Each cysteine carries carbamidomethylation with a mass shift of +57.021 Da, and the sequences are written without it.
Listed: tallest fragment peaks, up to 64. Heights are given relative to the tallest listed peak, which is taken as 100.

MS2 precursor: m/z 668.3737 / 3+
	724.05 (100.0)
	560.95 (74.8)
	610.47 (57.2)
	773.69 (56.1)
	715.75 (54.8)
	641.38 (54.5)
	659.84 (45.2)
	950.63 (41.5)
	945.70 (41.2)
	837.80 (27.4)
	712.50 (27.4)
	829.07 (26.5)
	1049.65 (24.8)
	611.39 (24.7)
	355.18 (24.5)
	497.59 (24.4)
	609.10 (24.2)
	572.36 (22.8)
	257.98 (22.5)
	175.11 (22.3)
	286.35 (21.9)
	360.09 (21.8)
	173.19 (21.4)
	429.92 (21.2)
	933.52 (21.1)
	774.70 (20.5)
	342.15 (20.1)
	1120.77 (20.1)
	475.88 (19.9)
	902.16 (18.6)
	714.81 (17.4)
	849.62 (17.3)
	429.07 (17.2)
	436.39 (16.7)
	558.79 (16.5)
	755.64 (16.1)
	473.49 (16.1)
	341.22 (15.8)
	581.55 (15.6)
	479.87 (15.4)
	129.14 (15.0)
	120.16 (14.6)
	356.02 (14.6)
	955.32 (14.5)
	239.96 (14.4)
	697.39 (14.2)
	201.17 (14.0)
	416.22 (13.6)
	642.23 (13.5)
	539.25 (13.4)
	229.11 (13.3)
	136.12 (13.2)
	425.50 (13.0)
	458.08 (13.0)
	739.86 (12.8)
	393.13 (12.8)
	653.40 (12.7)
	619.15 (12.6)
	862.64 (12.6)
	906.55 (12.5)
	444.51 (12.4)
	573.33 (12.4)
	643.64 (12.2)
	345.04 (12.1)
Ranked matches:
#1 LSEQVQVVAVTHAPQVAAR (99%)
Modified residues: none | Molecular formula: C87H147N27O27 | Theoretical neutral mass: 2002.0960 Da | Precursor error: +1.6 ppm | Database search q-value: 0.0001 | From protein: DNA repair protein RecN (recN, A0AAX3W9F3) | Order taken from the database: P14-Q15, V16-A18
Fragment assignments:
a2: 173.19
y1: 175.11
b2: 201.17
y4: 416.22
y8²⁺: 425.50
y9²⁺: 475.88
y11²⁺: 560.95
y12²⁺: 610.47
y6: 641.38
y6 13C: 642.23
y13²⁺: 659.84
y7: 712.50
y14²⁺: 724.05
y15²⁺: 773.69
y16²⁺: 837.80
y8: 849.62
y17²⁺: 902.16
y9-NH3: 933.52
y18²⁺: 945.70
y9: 950.63
y10: 1049.65
y11: 1120.77

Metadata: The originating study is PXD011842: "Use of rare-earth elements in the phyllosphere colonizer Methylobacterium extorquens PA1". This sample is of Methylorubrum extorquens PA1 origin. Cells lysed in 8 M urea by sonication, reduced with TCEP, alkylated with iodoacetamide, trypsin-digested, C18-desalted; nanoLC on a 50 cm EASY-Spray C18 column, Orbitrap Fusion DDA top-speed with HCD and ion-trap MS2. Peptides were produced with trypsin as the protease. Setup: Orbitrap Fusion, HCD. MS2 resolution: low (0.5 m/z tolerance).